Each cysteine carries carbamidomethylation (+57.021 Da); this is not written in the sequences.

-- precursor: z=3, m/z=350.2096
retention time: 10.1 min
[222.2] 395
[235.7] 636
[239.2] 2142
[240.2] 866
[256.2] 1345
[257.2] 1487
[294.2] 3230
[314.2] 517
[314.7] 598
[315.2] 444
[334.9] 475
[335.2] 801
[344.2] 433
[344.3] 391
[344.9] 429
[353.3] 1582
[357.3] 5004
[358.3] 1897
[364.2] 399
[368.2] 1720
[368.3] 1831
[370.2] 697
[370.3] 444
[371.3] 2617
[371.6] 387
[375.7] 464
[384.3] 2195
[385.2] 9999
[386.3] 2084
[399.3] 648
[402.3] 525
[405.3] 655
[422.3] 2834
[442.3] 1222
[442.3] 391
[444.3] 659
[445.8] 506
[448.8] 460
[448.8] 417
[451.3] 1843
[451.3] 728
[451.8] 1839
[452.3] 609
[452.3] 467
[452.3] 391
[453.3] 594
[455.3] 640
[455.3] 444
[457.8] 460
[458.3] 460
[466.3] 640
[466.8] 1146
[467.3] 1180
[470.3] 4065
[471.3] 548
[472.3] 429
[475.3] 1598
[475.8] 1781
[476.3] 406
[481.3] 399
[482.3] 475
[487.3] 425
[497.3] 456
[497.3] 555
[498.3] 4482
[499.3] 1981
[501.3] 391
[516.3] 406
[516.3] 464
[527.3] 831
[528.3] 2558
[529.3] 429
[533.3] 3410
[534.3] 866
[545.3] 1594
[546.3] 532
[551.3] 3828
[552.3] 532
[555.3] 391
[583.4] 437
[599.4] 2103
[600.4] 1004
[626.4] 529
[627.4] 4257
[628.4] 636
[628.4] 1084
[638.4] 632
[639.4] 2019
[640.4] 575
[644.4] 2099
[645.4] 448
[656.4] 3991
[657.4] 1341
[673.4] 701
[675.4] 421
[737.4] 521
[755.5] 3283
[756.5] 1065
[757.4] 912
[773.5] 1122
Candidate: VRELEKKF
Confidence in the match: likely, 80%
Next best: KKQIEQKF - long shot, 15%
Measured neutral mass: 1047.607 Da
Fragment ions for the leading candidate: y2 +KF at 294.2 | y3 +K at 422.3 | y4 +E at 551.3 | y7²⁺ +REL at 475.3 | b2 +VR at 256.2 | b3 +E at 385.2 | b4 +L at 498.3 | b5 +E at 627.4 | b6 +K at 755.5 | b7²⁺ +K at 442.3 | b2-NH3 at 239.2 | b3-NH3 at 368.3 | a3 at 357.3 | b3 isotope at 386.3 | b4 isotope at 499.3 | y4 isotope at 552.3 | b5 isotope at 628.4 | b6 isotope at 756.5

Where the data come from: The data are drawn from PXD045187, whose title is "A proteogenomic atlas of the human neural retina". The sample originates from Homo sapiens. The sample: material: neural retina; clinical group: healthy (no visual impairment). Proteins were proteolysed with chymotrypsin. Instrument used: timsTOF Pro 2. Fragment masses are of low resolution, good to about 0.5 m/z.